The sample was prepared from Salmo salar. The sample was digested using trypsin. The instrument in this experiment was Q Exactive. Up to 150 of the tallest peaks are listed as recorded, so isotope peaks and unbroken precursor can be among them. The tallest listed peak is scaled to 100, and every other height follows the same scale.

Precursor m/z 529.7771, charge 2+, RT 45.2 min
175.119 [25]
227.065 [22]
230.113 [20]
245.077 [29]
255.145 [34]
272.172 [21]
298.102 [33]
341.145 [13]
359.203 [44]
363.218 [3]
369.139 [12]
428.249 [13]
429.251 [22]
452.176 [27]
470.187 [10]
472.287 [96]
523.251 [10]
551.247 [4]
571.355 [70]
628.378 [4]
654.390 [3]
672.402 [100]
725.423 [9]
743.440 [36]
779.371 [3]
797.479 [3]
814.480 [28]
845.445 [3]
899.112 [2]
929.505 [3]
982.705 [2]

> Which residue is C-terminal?
R = arginine.

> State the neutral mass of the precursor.
1057.540 Da, the result of (m/z minus 1.00728) times 2.

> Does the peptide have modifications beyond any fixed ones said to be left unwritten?
Negative.

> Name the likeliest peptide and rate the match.
  EDAATVLSPR - 0.99

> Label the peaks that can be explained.
* 672.402 = y6
* 472.287 = y4
* 571.355 = y5
* 359.203 = y3
* 743.440 = y7
* 255.145 = y2-NH3
* 298.102 = b3-H2O
* 245.077 = b2
* 814.480 = y8
* 175.119 = y1
* 227.065 = b2-H2O
* 272.172 = y2
* 369.139 = b4-H2O
* 470.187 = b5-H2O
* 725.423 = y7-H2O
* 654.390 = y6-H2O
* 929.505 = y9
* 363.218 = y7-H2O^2

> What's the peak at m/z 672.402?
What appears at m/z 672.402 is y6, namely the last 6 residues (TVLSPR), charge 1+.

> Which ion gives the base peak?
m/z 672.402 is labelled y6, which refers to the last 6 residues (TVLSPR), charge 1+.

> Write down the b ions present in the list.
b2.

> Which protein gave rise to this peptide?
Fibrinogen alpha chain (LOC106578169, A0A1S3N9Y0), residues 20 to 29.